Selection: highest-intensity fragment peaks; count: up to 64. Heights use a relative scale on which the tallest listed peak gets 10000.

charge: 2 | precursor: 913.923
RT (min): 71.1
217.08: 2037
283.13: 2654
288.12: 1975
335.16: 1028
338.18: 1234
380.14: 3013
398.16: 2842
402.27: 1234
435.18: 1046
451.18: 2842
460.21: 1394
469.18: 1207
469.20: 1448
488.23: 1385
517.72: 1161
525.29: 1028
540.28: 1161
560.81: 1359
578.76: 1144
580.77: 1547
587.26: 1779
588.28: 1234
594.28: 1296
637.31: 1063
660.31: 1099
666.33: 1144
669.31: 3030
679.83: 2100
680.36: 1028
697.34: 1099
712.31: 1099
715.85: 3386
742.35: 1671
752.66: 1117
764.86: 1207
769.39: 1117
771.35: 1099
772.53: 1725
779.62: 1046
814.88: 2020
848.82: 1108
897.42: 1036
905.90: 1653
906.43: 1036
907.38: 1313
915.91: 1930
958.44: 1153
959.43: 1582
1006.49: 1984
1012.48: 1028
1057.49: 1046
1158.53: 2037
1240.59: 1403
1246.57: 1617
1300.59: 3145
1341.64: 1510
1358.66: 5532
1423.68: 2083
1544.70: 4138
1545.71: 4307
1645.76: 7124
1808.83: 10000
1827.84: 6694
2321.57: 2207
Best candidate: SELEQSFHVTSLADTY
ID confidence: 0.99
Modified residues: none | Molecular formula: C80H119N19O30 | Intensity explained: 43% | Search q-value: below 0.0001 | Species: Bos taurus | Stretches of unproven order: S1-E2, L3-Q5, S6-F7, S11-L12
Labelled peaks:
- 283.13: y2
- 398.16: y3
- 469.20: y4
- 669.31: y6
- 1006.49: y9
- 1240.59: y11
- 217.08: b2
- 587.26: b5
- 958.44: b8
- 1057.49: b9
- 1158.53: b10
- 1358.66: b12
- 679.83: b12++
- 1544.70: b14
- 1645.76: b15
- 380.14: y3-H2O
- 451.18: y4-H2O
- 1341.64: b12-NH3
- 814.88: b15-NH3++
- 338.18: int(HVT)
- 1545.71: b14 M+1

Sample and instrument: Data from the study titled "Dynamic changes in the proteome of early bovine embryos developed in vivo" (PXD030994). Source species: Bos taurus. Conditions of this sample: strain: Holstein (donor dams); material: pooled embryos; setting: developed in vivo; time: blastocyst. The protease used was trypsin. The peptides were measured on timsTOF Pro.